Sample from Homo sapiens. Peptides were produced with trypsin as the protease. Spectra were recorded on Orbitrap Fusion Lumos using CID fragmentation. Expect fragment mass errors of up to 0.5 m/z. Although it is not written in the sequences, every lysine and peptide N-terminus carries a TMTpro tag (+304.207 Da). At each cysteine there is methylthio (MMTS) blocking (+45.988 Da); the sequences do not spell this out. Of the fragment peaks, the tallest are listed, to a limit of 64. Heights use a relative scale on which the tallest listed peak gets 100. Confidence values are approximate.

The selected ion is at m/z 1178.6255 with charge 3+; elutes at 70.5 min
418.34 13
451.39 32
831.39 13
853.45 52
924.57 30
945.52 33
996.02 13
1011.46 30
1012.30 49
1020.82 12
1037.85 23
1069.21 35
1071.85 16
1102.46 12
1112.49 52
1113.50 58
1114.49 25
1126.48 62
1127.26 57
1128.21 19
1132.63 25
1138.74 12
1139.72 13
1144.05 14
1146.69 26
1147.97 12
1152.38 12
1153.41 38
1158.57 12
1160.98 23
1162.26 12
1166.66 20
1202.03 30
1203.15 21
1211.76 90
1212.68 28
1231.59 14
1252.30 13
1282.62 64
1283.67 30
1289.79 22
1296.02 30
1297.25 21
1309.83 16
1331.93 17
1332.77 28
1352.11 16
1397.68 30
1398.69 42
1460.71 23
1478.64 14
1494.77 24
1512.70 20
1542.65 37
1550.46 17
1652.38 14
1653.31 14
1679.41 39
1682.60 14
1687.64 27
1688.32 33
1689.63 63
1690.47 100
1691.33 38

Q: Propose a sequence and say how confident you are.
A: IEANVNSVVTEEKDDAVTSAGSEEK
Assignment confidence: 0.99
Other contenders: none in contention

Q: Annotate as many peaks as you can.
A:
  1211.76 y9 or b17(2+)
  1282.62 y10
  1126.48 b15(2+)
  853.45 y5
  1112.49 y8
  1542.65 b24(2+)
  1069.21 b14(2+)
  945.52 b6
  451.39 y1
  1283.67 y10 M+1
  924.57 y6
  1202.03 y17(2+)
  1397.68 y11
  1011.46 y7
  1494.77 y23(2+) or y12-H2O
  1460.71 b11
  1037.85 y14(2+)
  1512.70 y12
  1331.93 b10
  1352.11 y20(2+)
  831.39 b5
  418.34 b1
  1102.46 y15(2+)
  1152.38 y16(2+)
  1162.26 b16(2+)

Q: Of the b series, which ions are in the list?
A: b1, b5, b6, b10, b11, b14, b15, b16 and b24.

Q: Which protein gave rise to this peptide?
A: Biorientation of chromosomes in cell division protein 1-like 1 (BOD1L1, Q8NFC6), residues 1638 to 1662.

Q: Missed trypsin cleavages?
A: 1 altogether: after K13.

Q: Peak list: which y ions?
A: y1, y5, y6, y7, y8, y10, y11, y12, y14, y15, y16, y17 and y20.